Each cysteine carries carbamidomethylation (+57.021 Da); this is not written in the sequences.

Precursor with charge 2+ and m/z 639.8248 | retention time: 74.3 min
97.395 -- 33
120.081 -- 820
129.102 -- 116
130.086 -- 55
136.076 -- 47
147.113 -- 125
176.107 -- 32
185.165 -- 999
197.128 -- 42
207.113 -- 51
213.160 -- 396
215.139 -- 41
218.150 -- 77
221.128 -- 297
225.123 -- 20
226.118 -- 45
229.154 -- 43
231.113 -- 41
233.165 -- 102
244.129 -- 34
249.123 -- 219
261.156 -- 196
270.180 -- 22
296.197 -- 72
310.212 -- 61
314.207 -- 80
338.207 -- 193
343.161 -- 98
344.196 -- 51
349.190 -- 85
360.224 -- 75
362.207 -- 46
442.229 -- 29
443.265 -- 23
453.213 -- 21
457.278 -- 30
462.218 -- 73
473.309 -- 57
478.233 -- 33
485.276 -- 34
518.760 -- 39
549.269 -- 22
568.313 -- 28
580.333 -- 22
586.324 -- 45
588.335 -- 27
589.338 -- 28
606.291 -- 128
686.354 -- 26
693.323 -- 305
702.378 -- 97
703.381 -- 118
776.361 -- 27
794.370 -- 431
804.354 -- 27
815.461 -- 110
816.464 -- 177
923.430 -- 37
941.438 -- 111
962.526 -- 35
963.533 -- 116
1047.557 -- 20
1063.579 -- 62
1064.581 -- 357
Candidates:
- (pyro)-QLLFTSGAEMAK (prob. 0.99)
Mods: cyclisation to pyroglutamate on the N-terminus; Calculated mass: 1277.6326 Da; Precursor error: +1.9 ppm; Explained intensity: 42%; Bond coverage: 10 of 11; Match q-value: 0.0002; From protein: Fructose-bisphosphate aldolase (PLOB_00017641, A0ABN8NH48); Location: 58-69; Observed mass: 1277.635 Da; Residues whose order the peaks leave open: Q1-L2
Matched peaks:
147.11  y1
218.15  y2
349.19  y3
478.23  y4
549.27  y5
606.29  y6
693.32  y7
794.37  y8
941.44  y9
225.12  b2
338.21  b3
485.28  b4
586.32  b5
129.10  y1-18
130.09  y1-17
776.36  y8-18
923.43  y9-18
462.22  y9-18^2+
518.76  y10-18^2+
207.11  b2-18
568.31  b5-18
197.13  a2
310.21  a3
457.28  a4
344.20  int(LFT-18)
362.21  int(LFT)
120.08  immonium F

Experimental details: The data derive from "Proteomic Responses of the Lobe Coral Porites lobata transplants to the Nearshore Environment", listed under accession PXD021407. Origin (species): Porites lobata. Coral host S9 fraction in 6 M urea, centrifuged to remove zooxanthellae; reduced, alkylated, trypsin-digested; nanoLC C18 (5-35% acetonitrile, 90 min) on Q Exactive, top-20 DDA, triplicate injections, QC every 5th injection. Recorded for this sample: material: coral fragment; extract: host S9 post-mitochondrial protein fraction, tryptic digest. Enzyme used for proteolysis: trypsin. Run on Q Exactive, fragmented with HCD.